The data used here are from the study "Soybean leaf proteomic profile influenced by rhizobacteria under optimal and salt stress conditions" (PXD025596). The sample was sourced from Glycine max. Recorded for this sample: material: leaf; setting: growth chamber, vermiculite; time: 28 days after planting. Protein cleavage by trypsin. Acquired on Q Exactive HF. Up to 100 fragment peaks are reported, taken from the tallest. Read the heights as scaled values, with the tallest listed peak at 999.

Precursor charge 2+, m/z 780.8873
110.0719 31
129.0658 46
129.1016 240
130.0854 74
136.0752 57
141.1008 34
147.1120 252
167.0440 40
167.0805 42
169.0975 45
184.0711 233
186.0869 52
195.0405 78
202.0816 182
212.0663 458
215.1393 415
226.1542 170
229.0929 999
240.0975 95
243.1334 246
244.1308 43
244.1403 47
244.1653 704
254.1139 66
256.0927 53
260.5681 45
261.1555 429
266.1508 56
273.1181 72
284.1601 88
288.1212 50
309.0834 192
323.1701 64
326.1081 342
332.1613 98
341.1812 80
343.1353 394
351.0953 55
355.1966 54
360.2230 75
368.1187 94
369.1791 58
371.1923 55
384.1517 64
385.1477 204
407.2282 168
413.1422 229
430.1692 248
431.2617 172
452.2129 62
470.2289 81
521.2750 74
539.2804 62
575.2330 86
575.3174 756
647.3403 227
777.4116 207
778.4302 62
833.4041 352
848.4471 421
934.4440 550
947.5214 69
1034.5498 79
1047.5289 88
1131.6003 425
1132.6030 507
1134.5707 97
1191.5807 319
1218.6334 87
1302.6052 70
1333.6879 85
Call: NNNSPSVATTPAYPK, probability 0.99
Mods: none
Molecular formula: C67H105N19O24
Calculated monoisotopic mass: 1559.7580 Da
Matched intensity: 60%
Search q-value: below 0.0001
Order taken from the database: P11-A12
What each peak is: 129.1016 y1-H2O+, 130.0854 y1-NH3+, 136.0752 immonium Y, 141.1008 internal-PA-CO, 147.1120 y1+, 169.0975 internal-PA, 184.0711 internal-NS-H2O, 202.0816 internal-NS, 212.0663 b2-NH3+, 226.1542 y2-H2O+, 229.0929 b2+, 244.1653 y2+, 266.1508 internal-PSV-H2O, 284.1601 internal-PSV, 326.1081 b3-NH3+, 332.1613 internal-PAY, 343.1353 b3+, 355.1966 internal-PSVA, 371.1923 internal-SPSV, 407.2282 y3+, 413.1422 b4-NH3+, 430.1692 b4+, 575.3174 y5+, 777.4116 y7+, 848.4471 y8+, 947.5214 y9+, 1034.5498 y10+, 1131.6003 y11+, 1132.6030 y11+ isotope, 1218.6334 y12+